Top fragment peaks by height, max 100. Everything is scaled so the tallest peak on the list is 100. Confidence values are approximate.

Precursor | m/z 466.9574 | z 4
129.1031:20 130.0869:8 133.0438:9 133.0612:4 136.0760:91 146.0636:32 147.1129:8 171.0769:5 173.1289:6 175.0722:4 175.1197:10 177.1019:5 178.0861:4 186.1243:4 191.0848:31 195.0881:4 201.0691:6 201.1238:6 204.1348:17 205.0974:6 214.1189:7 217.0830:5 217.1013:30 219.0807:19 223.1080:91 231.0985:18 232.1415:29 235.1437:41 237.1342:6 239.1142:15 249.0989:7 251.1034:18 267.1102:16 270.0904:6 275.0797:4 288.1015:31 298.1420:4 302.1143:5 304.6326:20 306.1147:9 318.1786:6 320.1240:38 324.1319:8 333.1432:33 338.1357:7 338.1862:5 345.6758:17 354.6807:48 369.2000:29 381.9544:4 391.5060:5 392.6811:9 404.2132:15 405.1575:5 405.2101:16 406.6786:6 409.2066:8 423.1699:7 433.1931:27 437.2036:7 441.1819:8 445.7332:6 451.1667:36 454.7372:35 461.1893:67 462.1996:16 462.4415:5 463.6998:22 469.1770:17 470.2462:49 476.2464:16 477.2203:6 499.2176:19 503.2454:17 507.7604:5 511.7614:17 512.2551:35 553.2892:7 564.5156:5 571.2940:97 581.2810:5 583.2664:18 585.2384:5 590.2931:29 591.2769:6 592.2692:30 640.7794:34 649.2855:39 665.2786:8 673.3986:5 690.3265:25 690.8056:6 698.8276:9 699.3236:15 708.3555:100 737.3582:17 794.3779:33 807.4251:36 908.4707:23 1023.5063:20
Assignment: MSSYVNC(cam)N(deam)TVHTTHGR
How sure: 95%
Could also be: -
Mods: carbamidomethylation on C7 and deamidation on N8
Calculated monoisotopic mass: 1863.7992 Da
Cleavages seen: 14 of 15
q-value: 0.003
Identified fragments: 175.1197 y(1) | 232.1415 y(2) | 369.2000 y(3) | 470.2462 y(4) | 571.2940 y(5) | 708.3555 y(6) | 354.6807 y(6)^2 | 807.4251 y(7) | 404.2132 y(7)^2 | 908.4707 y(8) | 454.7372 y(8)^2 | 1023.5063 y(9) | 512.2551 y(9)^2 | 592.2692 y(10)^2 | 649.2855 y(11)^2 | 433.1931 y(11)^3 | 698.8276 y(12)^2 | 219.0807 b(2) | 306.1147 b(3) | 469.1770 b(4) | 553.2892 y(5)-18 | 345.6758 y(6)-18^2 | 445.7332 y(8)-18^2 | 503.2454 y(9)-18^2 | 583.2664 y(10)-18^2 | 640.7794 y(11)-17^2 | 201.0691 b(2)-18 | 288.1015 b(3)-18 | 451.1667 b(4)-18 | 191.0848 a(2) | 441.1819 a(4) | 173.1289 int. TV-28 | 175.0722 int. SS | 186.1243 int. VN-28 | 195.0881 int. HG | 201.1238 int. TV | 214.1189 int. VN | 217.0830 int. N(deam)T | 223.1080 int. SY-28 | 237.1342 int. VH | 239.1142 int. HT | 251.1034 int. SY | 275.0797 int. NC(cam) | 320.1240 int. SSY-18 | 338.1357 int. SSY | 338.1862 int. TVH | 437.2036 int. SSYV | 477.2203 int. HTTH | 133.0438 Imm-C(cam) | 136.0760 Imm-Y | 699.3236 y(12)^2 isotope

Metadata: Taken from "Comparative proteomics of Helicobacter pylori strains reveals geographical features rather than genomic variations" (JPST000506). Protease used: trypsin.